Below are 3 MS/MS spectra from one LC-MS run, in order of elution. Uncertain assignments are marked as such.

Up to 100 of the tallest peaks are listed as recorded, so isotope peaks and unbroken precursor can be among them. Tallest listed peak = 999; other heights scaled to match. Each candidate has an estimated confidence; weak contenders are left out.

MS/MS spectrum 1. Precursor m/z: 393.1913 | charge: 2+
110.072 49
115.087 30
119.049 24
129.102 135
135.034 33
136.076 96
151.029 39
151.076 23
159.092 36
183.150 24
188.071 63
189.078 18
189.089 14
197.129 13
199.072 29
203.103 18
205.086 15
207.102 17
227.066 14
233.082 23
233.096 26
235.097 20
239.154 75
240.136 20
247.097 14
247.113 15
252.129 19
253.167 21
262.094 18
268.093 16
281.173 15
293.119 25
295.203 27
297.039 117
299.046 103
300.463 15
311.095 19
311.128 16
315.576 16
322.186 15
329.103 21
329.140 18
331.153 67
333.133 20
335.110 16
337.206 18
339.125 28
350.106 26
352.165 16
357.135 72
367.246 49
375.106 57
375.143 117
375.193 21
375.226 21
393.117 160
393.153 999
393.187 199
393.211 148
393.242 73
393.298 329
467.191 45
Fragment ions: nothing assigned
Assignment: not identified

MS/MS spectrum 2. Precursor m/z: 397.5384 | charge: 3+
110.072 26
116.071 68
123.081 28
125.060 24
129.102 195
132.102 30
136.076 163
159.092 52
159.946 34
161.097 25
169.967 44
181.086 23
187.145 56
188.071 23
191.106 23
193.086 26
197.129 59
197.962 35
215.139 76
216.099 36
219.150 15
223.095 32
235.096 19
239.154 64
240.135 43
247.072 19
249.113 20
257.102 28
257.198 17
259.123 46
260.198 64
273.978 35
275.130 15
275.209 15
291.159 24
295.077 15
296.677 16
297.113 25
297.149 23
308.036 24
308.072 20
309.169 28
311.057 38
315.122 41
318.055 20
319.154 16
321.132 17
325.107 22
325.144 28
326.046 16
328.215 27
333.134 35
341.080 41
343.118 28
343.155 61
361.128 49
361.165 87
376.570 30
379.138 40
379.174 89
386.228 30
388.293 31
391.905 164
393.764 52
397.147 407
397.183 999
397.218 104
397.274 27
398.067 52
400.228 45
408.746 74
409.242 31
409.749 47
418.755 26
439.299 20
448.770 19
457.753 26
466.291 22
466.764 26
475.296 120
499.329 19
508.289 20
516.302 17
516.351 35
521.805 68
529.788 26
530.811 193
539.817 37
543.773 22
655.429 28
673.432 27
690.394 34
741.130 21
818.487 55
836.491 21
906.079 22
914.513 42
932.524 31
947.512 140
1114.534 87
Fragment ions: [(132.102, "y1 +L"), (260.198, "y2 +K"), (388.293, "y3 +K"), (516.351, "y4 +Q"), (408.746, "y6++ +NW"), (947.512, "y7 +M"), (499.329, "y4-NH3"), (400.228, "y6-NH3++"), (216.099, "a2"), (159.092, "imm(W)")]
Assignment: NEMNWQKKL, 0.90

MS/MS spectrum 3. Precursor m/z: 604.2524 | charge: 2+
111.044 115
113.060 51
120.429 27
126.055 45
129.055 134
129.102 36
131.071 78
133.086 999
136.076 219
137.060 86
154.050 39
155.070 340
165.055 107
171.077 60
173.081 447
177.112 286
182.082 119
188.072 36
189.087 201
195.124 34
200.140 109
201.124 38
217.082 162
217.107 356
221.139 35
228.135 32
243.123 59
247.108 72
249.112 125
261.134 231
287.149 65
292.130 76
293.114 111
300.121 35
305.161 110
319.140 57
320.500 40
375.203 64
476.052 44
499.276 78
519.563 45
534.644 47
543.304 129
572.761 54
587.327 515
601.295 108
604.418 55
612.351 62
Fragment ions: nothing assigned
Assignment: unassigned

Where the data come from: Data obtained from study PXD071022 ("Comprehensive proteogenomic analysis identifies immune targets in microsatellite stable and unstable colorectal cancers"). Sample origin: Homo sapiens. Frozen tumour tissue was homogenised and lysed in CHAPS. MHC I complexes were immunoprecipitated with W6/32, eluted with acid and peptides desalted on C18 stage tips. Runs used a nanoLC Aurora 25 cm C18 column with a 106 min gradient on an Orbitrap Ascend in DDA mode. Experimental condition: material: primary tumor tissue (colon); clinical group: colorectal signet ring cell carcinoma; extract: HLA class I peptides (W6/32 immunoprecipitation). Enzyme field: none; sample not digested. Mass spectrometer used: Orbitrap Ascend.